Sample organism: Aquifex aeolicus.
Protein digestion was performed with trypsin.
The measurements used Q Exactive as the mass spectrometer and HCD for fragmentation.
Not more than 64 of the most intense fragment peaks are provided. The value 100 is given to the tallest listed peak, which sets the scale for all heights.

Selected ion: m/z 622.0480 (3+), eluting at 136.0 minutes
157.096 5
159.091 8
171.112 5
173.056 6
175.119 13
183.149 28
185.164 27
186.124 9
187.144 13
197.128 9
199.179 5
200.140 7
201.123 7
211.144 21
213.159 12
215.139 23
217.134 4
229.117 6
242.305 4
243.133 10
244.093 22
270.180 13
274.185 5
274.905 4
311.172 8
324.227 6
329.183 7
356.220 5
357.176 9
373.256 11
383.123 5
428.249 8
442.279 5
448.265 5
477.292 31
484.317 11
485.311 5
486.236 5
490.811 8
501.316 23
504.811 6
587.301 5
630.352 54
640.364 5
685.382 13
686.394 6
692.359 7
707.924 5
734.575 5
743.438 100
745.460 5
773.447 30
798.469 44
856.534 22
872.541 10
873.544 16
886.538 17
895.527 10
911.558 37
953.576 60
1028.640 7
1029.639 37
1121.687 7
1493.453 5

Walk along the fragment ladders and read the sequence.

The precursor appears at m/z 622.0480 with charge 3+; its neutral mass is 1863.122 Da.

The y-ion series, read from the C-terminus, with a start of 19.018 (water plus a proton):
y1 175.119: +156.101 = R
y2 274.185: +99.066 = V
y3 373.256: +99.071 = V
y4 501.316: +128.060 = Q
y5 630.352: +129.036 = E
y6 743.438: +113.086 = L/I
y7 856.534: +113.096 = L/I
y8 953.576: +97.042 = P
From the final y ion to the whole peptide (MH+): 910.55 = a stretch that the mass alone does not identify

We read the b series from the N-terminus, starting from a proton (1.007):
b2 215.139: +214.132 = a gap (could be L/I + T, in either order)
b3 329.183: +114.044 = N
b4 428.249: +99.066 = V
b6 685.382: +257.133 = a gap (could be A + W, or E + K, or R + T, in either order)
b7 798.469: +113.087 = L/I
b8 911.558: +113.089 = L/I
b10 1121.687: +210.129 = a gap (could be L/I + P, in either order)

So far the sequence reads (214.132 Da)NV(257.133 Da)LLPLLEQVVR, with masses in place of the unread parts. L = Leu or Ile.

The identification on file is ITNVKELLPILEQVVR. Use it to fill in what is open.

The gap of 214.132 is IT, calculated 214.132.
The gap of 257.133 is KE, calculated 257.138.
Peptide mass: 1863.119 Da (calculated).

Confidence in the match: 99%
Peaks accounted for: 175.119 [y1], 183.149 [int(LP-CO)], 187.144 [a2], 197.128 [b2-H2O], 211.144 [int(LP)], 215.139 [b2], 243.133 [int(EL)], 274.185 [y2], 311.172 [b3-H2O], 324.227 [int(LLP)], 329.183 [b3], 356.220 [int(ELL)], 373.256 [y3], 428.249 [b4], 477.292 [y8++], 501.316 [y4], 504.811 [b9++], 630.352 [y5], 685.382 [b6], 743.438 [y6], 798.469 [b7], 856.534 [y7], 911.558 [b8], 953.576 [y8], 1121.687 [b10]
Likely also present: DGALLGIVESIR/2 at m/z 621.86, with 173.056 [b2], 244.093 [b3], 357.176 [b4], 640.364 [b7], 773.447 [y7], 886.538 [y8]